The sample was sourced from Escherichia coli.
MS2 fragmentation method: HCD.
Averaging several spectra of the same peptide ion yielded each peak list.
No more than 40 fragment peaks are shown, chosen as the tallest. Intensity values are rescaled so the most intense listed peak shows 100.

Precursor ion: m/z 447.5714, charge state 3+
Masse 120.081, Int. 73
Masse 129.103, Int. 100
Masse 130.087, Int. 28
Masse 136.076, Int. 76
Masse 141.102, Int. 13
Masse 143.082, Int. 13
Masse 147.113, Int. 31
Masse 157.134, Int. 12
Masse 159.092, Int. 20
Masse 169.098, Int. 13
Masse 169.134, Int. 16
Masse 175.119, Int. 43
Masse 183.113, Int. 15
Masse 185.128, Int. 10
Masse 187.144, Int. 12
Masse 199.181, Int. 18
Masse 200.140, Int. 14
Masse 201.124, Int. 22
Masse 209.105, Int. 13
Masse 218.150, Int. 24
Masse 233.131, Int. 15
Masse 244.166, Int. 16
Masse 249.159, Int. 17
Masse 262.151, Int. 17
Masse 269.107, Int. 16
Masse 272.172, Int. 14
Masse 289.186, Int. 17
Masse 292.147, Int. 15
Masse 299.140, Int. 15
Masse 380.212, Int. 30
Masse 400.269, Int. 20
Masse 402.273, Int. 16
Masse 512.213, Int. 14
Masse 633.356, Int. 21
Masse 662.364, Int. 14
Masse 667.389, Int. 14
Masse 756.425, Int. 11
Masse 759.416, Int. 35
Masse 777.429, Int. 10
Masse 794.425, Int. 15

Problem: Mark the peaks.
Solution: {"imm(Y)": 136.076, "imm(F)": 120.081, "y1+": 175.119, "y6+": 759.416, "y6++": 380.212, "y3+": 400.269, "y2+": 272.172, "y5+": 662.364, "b2+": 143.082}

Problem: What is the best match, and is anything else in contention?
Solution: AALYYPFDKPR
Confidence: high, 99%

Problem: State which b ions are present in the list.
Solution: b2.

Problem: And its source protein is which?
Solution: Acetolactate synthase isozyme 3 large subunit (ilvI, P00893), residues 402 to 412.

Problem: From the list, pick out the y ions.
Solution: y1, y2, y3, y5 and y6.